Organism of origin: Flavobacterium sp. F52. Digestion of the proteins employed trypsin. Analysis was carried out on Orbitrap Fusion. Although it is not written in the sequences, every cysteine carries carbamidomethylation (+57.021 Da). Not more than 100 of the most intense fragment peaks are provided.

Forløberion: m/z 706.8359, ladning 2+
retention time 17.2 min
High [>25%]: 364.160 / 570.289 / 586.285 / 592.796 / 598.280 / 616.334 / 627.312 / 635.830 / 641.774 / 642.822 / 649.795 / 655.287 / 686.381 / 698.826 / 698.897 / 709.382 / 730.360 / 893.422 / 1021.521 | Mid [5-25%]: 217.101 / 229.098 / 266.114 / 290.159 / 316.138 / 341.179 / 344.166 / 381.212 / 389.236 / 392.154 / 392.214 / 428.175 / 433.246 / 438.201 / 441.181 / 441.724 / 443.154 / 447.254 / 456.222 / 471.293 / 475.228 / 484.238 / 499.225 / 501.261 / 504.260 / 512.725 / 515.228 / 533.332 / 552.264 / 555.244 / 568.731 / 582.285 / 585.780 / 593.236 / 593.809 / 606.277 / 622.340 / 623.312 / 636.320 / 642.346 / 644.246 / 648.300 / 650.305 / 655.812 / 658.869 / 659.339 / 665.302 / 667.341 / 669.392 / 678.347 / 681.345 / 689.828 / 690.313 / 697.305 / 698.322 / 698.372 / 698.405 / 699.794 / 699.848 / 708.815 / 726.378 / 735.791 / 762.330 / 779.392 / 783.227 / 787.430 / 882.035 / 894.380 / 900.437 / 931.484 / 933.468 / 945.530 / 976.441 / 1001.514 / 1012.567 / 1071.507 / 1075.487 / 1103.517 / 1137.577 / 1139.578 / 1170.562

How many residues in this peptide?
Peptide length = 11 residues.

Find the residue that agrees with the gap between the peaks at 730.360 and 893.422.
The separation is 163.062, consistent with tyrosine (Y) at residue mass 163.063.

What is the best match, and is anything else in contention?
NNYKYPDEELK, probability 0.99

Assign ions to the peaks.
y7 893.42
y6 730.36
y9++ 592.80
y8 1021.52
a3 364.16
b5-H2O 665.30
b8++ 512.73
parent-NH3++ 698.32
y3 389.24
y4-NH3 501.26
b3 392.15
b9-NH3++ 568.73